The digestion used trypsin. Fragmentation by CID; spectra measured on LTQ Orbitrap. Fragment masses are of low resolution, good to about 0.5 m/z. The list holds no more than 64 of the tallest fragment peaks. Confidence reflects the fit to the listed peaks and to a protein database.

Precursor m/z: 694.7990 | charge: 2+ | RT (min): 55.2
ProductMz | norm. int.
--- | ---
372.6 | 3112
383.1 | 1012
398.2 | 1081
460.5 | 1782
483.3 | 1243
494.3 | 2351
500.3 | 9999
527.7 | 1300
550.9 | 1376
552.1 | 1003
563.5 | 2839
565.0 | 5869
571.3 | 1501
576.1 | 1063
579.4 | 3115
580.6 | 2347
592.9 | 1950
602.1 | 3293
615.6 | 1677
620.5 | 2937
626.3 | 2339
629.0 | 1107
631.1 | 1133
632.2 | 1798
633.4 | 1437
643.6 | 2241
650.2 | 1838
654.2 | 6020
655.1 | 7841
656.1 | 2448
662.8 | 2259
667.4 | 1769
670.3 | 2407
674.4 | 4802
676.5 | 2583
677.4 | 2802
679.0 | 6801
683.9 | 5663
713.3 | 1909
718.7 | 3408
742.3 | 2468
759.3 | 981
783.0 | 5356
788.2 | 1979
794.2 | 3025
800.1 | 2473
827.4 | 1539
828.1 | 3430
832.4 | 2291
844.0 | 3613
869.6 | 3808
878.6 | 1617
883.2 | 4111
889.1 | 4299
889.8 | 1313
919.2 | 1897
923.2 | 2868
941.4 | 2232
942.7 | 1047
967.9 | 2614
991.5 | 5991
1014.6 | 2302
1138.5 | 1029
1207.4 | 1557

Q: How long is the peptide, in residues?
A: Number of residues: 12.

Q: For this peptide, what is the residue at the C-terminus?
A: M, that is, methionine.

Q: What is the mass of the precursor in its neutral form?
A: 1387.583 Da, where the mass equals 2 times (m/z − 1.00728).

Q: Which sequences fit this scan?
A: NATNVEQSFM(ox)TM (confidence 0.99)

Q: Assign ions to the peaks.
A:
- 500.3: b5
- 991.5: b9
- 889.1: y7
- 632.2: y5
- 827.4: b8-NH3
- 398.2: y3
- 1138.5: b10
- 383.1: b4-H2O

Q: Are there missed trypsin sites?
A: Zero missed sites.

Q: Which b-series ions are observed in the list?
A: b5, b9 and b10.

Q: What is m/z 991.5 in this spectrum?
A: At m/z 991.5: b9, corresponding to the first 9 residues (NATNVEQSF), charge 1+.